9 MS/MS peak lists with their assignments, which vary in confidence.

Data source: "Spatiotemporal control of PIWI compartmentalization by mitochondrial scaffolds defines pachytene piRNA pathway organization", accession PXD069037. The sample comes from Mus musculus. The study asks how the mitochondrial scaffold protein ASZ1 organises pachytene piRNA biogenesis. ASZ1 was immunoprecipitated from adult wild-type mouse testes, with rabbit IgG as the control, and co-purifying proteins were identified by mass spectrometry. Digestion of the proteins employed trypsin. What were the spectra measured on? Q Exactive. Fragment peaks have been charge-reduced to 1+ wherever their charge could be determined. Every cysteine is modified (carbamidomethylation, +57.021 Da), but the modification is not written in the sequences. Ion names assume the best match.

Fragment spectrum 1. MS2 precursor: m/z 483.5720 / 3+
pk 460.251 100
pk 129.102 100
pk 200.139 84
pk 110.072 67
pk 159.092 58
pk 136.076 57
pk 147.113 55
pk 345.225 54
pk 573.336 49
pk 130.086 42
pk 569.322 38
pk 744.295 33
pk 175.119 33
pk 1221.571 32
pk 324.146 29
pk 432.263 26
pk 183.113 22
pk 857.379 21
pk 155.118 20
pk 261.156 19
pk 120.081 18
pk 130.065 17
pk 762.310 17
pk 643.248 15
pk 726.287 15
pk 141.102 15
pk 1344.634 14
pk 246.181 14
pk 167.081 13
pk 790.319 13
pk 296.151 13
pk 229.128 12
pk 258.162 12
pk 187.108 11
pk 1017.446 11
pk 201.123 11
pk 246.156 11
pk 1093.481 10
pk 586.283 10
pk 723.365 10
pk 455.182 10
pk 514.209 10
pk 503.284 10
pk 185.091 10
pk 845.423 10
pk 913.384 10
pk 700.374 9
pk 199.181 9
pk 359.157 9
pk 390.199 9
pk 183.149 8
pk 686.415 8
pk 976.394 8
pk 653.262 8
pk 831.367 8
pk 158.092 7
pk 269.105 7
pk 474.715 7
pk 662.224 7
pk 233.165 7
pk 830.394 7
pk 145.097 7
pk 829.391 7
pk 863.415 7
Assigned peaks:
110.07  imm H
129.10  y_1-H2O
130.09  y_1-NH3
136.08  imm Y
147.11  y_1
159.09  imm W
200.14  a_2
246.18  y_2
359.16  KDD internal
432.26  y_3
569.32  y_4
586.28  b_5
863.42  y_6
1017.45  b_8
1093.48  y_8
1221.57  y_9
Possible identities: {"NIKDDYMHWVK": 0.99}

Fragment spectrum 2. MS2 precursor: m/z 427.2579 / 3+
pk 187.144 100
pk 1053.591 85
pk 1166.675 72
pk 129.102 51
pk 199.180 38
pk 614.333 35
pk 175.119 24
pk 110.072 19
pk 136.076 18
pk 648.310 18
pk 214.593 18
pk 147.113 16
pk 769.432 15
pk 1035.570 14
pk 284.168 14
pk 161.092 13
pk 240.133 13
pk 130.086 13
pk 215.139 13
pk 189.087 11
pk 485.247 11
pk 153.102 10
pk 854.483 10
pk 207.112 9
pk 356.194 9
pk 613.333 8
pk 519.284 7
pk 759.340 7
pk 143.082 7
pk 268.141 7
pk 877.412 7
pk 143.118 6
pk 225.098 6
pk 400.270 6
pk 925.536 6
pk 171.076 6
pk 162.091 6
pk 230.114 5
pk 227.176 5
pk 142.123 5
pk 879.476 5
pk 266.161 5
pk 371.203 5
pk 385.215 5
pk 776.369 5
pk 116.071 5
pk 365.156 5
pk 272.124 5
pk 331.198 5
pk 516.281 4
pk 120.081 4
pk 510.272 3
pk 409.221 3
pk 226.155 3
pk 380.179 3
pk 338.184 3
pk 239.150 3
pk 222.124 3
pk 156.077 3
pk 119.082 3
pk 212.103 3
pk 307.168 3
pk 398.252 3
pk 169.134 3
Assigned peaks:
175.12  y_1
199.18  a_2
227.18  b_2
385.22  y_7²⁺
398.25  LQR internal
400.27  y_3
769.43  y_7
925.54  y_8
1053.59  y_9
1166.68  y_10
Possible identities: {"LLQRPGQSPKR": 0.98}

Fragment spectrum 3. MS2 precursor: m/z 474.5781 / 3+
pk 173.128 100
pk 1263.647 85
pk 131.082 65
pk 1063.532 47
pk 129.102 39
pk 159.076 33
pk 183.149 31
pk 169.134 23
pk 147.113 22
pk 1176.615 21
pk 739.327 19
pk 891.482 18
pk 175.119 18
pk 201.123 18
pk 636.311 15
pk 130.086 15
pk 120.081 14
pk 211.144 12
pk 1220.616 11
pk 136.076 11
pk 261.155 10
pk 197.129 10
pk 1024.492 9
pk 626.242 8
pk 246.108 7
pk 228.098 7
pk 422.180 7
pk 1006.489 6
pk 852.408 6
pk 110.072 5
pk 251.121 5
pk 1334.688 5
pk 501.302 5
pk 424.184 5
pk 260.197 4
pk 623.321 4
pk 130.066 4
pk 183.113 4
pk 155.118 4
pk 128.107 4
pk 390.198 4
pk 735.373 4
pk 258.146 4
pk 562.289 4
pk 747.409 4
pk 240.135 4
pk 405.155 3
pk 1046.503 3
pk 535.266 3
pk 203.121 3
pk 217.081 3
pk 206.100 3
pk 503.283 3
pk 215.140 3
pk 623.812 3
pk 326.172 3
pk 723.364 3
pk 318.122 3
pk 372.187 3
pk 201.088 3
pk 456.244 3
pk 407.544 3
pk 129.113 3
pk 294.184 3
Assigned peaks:
120.08  imm F
129.10  y_1-H2O
130.09  y_1-NH3
147.11  y_1
173.13  a_2
183.11  b_2-H2O
201.12  b_2
294.18  y_2
326.17  PVE internal
372.19  EKN internal
407.54  y_10³⁺
562.29  y_9²⁺
1006.49  y_8-H2O
1024.49  y_8
1220.62  y_10
Possible identities: {"SLPVEEKNETFK via the M+1 peak": 0.60}

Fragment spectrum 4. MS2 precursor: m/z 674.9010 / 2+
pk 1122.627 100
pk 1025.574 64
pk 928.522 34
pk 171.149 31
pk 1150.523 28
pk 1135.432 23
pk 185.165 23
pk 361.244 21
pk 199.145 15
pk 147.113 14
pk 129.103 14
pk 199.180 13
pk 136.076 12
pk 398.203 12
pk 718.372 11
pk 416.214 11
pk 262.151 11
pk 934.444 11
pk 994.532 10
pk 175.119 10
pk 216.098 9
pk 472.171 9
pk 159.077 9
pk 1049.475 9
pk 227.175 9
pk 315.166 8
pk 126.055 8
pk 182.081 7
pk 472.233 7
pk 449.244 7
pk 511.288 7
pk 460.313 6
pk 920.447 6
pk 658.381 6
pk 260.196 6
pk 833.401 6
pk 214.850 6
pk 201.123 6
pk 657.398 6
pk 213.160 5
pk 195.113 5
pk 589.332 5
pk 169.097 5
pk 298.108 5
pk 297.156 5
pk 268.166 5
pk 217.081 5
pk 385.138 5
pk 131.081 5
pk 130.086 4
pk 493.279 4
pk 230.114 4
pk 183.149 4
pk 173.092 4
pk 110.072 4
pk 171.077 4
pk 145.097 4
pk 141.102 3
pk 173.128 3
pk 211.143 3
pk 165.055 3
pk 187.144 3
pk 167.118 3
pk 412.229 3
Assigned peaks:
129.10  y_1-H2O
130.09  y_1-NH3
147.11  y_1
199.18  a_2
227.18  b_2
928.52  y_8
1025.57  y_9
1122.63  y_10
Possible identities: {"ILPPPAEQLSRK": 0.70}

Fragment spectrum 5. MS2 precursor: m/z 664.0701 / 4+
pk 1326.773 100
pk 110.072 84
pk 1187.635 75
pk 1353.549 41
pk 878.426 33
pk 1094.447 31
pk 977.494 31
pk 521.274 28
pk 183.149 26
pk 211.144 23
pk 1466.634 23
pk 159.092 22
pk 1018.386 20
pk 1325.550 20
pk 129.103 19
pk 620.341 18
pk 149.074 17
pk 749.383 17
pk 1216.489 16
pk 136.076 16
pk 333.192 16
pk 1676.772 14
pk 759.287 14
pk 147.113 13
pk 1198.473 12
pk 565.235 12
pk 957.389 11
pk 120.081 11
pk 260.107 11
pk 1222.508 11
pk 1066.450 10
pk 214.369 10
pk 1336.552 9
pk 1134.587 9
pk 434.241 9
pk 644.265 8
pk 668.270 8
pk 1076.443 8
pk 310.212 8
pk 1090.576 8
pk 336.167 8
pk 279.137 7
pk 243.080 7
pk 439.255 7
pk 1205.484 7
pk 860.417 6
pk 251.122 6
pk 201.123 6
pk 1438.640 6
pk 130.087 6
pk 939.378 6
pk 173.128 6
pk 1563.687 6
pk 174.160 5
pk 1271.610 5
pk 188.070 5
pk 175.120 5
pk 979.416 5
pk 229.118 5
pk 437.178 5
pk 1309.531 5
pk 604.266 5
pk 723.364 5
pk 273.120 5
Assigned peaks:
110.07  imm H
129.10  y_1-H2O
130.09  y_1-NH3
147.11  y_1
159.09  imm W
183.15  IP-CO internal
201.12  VE-CO internal
211.14  IP internal
229.12  VE internal
243.08  b_2-NH3
260.11  b_2
310.21  PLV internal
333.19  y_2
336.17  PTH internal
434.24  y_3
439.26  PLVE internal
521.27  y_4
620.34  y_5
668.27  b_11-H2O²⁺
749.38  y_6
860.42  y_7-H2O
878.43  y_7
977.49  y_8
1018.39  b_8
1090.58  y_9
1187.64  y_10
1198.47  b_10-H2O
1216.49  b_10
1325.55  a_11
1353.55  b_11
1438.64  a_12
1466.63  b_12
1563.69  b_13
1676.77  b_14
Possible identities: {"MQNEREN[Deamidated]DPTHIPLVEEVSTWK": 0.55, "MQN[Deamidated]ERENDPTHIPLVEEVSTWK": 0.40}
These differ only in where the modification sits.

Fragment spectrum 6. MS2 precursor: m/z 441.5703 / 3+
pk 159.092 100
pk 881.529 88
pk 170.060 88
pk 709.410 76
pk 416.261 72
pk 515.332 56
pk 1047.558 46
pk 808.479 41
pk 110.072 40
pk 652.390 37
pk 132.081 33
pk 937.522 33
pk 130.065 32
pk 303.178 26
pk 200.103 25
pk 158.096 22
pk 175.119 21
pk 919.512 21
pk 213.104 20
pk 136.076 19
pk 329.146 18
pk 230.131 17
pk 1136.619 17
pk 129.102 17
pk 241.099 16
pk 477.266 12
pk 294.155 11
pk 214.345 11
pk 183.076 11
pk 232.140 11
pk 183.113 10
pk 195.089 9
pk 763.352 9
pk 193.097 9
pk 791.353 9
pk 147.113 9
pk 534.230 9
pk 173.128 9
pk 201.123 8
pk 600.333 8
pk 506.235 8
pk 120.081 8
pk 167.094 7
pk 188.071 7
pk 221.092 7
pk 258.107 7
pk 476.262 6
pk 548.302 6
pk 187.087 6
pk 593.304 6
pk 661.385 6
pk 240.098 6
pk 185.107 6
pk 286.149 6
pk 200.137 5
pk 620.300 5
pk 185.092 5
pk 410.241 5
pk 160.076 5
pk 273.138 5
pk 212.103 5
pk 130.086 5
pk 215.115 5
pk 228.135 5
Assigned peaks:
110.07  imm H
159.09  imm W
167.09  GH-CO internal
175.12  y_1
195.09  GH internal
200.10  AQ internal
215.12  y_2-NH3
230.13  a_2
232.14  y_2
240.10  QE-H2O internal
258.11  QE internal
286.15  y_3-NH3
294.16  VGH internal
303.18  y_3
329.15  AQE internal
416.26  y_4
515.33  y_5
652.39  y_6
709.41  y_7
791.35  b_7-NH3
808.48  y_8
919.51  y_9-H2O
937.52  y_9
1136.62  y_11
Possible identities: {"WAQEVGHVLAGR": 0.99}

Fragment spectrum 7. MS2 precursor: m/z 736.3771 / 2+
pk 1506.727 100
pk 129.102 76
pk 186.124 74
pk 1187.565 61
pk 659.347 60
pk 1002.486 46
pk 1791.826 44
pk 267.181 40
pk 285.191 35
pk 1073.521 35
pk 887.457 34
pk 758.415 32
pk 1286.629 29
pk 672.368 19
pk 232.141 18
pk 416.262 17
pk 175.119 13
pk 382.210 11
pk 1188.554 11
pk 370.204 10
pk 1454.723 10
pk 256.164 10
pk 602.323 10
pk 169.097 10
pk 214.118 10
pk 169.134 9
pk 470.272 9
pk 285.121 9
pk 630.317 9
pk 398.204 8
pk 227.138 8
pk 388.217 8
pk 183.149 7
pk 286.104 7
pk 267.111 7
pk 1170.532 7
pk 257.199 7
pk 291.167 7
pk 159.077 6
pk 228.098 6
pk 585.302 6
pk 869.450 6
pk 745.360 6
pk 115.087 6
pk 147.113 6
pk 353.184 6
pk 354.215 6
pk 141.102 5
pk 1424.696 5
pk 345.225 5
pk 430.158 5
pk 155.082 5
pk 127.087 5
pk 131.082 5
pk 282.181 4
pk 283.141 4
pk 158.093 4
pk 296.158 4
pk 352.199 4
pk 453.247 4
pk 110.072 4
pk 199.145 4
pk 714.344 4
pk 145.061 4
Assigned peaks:
158.09  y_1-NH3
169.10  b_2-NH3
175.12  y_1
186.12  b_2
214.12  VN internal
232.14  y_2
257.20  a_3
267.18  b_3-H2O
285.19  b_3
345.23  y_3
382.21  b_4-NH3
398.20  b_8-H2O²⁺
416.26  y_4
430.16  NADE internal
453.25  b_5-NH3
470.27  b_5
585.30  b_6
602.32  y_6
659.35  y_7
714.34  b_7
758.42  y_8
869.45  y_9-H2O
887.46  y_9
1002.49  y_10
1073.52  y_11
1170.53  y_12-NH3
1187.57  y_12
1286.63  y_13
Possible identities: {"GKVNADEVGGEALGR": 0.99}

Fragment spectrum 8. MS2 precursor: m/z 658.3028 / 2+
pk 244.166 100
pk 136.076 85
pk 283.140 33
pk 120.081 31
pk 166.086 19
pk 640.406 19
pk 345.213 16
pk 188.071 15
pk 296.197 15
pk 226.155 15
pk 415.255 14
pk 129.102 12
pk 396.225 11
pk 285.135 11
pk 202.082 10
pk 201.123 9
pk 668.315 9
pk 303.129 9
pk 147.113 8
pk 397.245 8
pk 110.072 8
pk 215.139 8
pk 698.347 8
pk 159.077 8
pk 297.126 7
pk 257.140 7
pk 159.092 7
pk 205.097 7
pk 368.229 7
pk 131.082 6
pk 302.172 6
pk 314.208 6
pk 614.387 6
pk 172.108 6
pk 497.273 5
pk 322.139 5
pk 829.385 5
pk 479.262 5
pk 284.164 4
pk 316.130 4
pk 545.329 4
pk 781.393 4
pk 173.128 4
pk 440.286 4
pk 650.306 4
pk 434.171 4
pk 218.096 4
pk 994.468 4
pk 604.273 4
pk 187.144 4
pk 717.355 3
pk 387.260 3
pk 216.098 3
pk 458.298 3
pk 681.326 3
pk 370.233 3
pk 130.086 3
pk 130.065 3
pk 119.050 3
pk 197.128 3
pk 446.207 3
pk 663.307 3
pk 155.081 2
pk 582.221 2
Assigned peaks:
120.08  imm F
131.08  a_2
136.08  imm Y
159.08  b_2
166.09  y_1
283.14  PGQ internal
297.13  y_2
302.17  ITS internal
303.13  TSN internal
322.14  b_3
396.23  PGQI internal
434.17  TSNM internal
446.21  YPGQ internal
497.27  PGQIT internal
582.22  y_5-NH3
604.27  b_6
717.36  b_7
994.47  y_9
Possible identities: {"SAYPGQITSNMF": 0.80}

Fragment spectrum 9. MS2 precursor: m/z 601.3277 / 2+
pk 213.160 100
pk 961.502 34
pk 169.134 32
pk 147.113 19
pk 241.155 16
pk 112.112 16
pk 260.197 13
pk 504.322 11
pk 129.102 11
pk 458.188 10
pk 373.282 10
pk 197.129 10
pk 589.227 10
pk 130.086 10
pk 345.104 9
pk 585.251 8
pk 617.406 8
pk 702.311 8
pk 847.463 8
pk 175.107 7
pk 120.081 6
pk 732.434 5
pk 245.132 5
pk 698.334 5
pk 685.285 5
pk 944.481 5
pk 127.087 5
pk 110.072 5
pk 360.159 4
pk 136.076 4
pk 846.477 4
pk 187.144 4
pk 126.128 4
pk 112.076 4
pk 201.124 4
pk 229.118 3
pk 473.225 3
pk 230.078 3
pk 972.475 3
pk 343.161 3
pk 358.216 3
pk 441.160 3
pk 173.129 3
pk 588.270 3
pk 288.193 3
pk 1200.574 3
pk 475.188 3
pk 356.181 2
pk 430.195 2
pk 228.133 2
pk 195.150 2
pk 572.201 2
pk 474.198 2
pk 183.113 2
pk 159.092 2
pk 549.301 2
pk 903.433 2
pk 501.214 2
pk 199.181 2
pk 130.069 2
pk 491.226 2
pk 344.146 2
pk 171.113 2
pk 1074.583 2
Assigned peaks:
129.10  y_1-H2O
130.09  y_1-NH3
147.11  y_1
201.12  LD-CO internal
213.16  a_2
229.12  LD internal
230.08  DN internal
241.16  b_2
245.13  IM internal
260.20  y_2
343.16  LDN internal
345.10  DND internal
356.18  b_3
358.22  IML internal
360.16  DIM internal
373.28  y_3
458.19  LDND internal
474.20  NDIM internal
504.32  y_4
585.25  b_5
617.41  y_5
698.33  b_6
732.43  y_6
846.48  y_7
944.48  y_8-NH3
961.50  y_8
1074.58  y_9
Possible identities: {"[Delta:H(2)C(2)]-TLDNDIMLIK": 0.80}